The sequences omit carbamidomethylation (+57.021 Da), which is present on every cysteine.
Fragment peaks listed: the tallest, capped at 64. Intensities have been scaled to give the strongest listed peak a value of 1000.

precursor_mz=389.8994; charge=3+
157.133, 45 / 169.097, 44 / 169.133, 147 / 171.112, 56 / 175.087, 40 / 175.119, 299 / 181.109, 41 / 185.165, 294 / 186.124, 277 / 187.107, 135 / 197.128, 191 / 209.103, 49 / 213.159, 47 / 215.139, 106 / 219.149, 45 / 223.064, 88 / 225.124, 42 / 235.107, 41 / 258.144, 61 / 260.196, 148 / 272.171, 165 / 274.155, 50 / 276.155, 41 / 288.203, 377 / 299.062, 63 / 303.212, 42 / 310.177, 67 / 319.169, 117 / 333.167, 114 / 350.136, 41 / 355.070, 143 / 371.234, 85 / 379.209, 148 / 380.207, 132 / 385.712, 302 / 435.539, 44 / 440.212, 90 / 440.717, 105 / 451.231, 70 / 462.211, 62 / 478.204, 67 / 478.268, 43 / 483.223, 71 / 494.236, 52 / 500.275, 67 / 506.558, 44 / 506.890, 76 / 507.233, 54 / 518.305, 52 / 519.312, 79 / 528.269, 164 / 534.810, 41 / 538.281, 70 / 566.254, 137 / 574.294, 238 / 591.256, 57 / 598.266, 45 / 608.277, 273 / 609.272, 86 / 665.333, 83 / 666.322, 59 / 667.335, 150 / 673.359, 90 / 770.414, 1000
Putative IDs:
1. VLGKPVGNDLR, very strong
Mods: none | Chemical formula: C51H90N16O15 | Matched intensity: 37% | Backbone bonds with an ion: 7 of 10 | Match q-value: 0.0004 | Protein: Octoprenyl-diphosphate synthase (ispB, O67044) | Taxon: Aquifex aeolicus | Residues the ladder does not order: G3-K4, G7-D9
Interpreted peaks: 175.119 is y1; 185.165 is a2; 213.159 is b2; 288.203 is y2; 385.712 is y7^2+; 478.268 is y9^2+; 483.223 is int. PVGND; 534.810 is y10^2+; 574.294 is y5; 673.359 is y6; 770.414 is y7

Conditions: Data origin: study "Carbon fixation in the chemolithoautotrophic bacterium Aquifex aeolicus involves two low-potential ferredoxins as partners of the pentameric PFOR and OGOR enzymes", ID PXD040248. Origin (species): Aquifex aeolicus. Sample details: strain: VF5; material: cells; medium: SME mineral medium with thiosulfate under H2/CO2; time: late exponential phase; extract: total protein extract (5% SDS), S-Trap digestion. The peptides come from proteins digested with trypsin. Data were collected with HCD fragmentation on Q Exactive.